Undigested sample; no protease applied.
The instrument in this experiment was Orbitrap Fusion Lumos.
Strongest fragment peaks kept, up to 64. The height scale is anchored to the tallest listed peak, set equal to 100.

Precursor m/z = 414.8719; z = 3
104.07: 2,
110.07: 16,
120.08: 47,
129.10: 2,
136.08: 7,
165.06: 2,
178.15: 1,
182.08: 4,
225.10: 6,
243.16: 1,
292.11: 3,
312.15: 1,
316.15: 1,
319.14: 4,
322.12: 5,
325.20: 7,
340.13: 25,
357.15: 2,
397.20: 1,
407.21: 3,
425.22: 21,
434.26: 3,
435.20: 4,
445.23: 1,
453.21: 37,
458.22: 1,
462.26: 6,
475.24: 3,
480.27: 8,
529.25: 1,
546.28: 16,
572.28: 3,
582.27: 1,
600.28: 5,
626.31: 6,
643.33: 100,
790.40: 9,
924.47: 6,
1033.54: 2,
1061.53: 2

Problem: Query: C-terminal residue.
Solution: Y, tyrosine.

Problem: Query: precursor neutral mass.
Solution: (m/z − 1.00728) × 3 = 1241.594 Da.

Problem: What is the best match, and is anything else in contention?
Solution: HSDIFPARHY
Confidence: very strong, 99%

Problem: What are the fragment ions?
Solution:
110.07  imm. H
120.08  imm. F
136.08  imm. Y
182.08  y1
225.10  b2
316.15  SDI internal
319.14  y2
322.12  b3-H2O
325.20  PAR internal
340.13  b3
425.22  a4
435.20  b4-H2O
453.21  b4
458.22  y3-NH3
462.26  PARH internal
475.24  y3
529.25  y4-NH3
546.28  y4
572.28  a5
582.27  b5-H2O
600.28  b5
626.31  y5-NH3
643.33  y5
790.40  y6
924.47  b8
1033.54  a9
1061.53  b9

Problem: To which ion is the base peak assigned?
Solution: Peak at m/z 643.33, assigned y5: the last 5 residues (PARHY), charge 1+.

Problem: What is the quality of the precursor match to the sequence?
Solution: The calculated m/z equals 414.8720; accordingly, the error equals -0.2 ppm.

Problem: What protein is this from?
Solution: 5'-nucleotidase domain-containing protein 1 (NT5DC1, Q5TFE4), residues 316 to 325.